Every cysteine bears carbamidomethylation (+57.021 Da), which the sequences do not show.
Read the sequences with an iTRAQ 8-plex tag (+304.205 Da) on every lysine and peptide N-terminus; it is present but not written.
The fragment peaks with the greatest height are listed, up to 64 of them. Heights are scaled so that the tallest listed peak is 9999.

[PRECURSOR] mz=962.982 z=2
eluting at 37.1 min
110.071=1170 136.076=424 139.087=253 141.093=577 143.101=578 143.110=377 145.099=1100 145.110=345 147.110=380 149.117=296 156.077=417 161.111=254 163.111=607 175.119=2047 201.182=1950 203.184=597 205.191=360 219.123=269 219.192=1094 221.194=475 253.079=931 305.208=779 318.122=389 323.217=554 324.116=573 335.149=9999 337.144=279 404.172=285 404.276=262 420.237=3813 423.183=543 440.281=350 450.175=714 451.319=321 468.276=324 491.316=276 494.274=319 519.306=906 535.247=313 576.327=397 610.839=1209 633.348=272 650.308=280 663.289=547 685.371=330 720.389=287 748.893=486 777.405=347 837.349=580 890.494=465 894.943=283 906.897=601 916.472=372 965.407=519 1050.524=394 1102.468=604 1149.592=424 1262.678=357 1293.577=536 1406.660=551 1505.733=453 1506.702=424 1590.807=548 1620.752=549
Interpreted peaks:
175.119	y1 +R
335.149	y2 +C
450.175	y3 +N[Deamidated]
663.289	y6 +AAA
1406.660	y14
1505.733	y15 +V
420.237	b1 +D
519.306	b2 +V
576.327	b3 +G
633.348	b4 +G
720.389	b5 +S
777.405	b6 +G
890.494	b7 +I
1050.524	b8 +C
1149.592	b9 +V
1262.678	b10 +I
1590.807	b14
318.122	y2-NH3
491.316	a2
Assignment: DVGGSGICVIAAAN[Deamidated]CR
Estimated probability: 0.99
Mods: deamidation on N14; Molecular formula: C71[13C]7H133N24[15N]O27S2; Calculated monoisotopic mass: 1923.9449 Da; Bonds covered: 13 of 15; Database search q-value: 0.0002; Order not fixed by the main ion series: none

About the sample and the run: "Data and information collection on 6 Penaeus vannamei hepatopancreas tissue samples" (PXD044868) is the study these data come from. The material is from Penaeus vannamei. Experimental condition: material: hepatopancreas; treatment: white spot syndrome virus infection; time: 12 h post infection. Cleaved with trypsin. Which instrument? Q Exactive HF.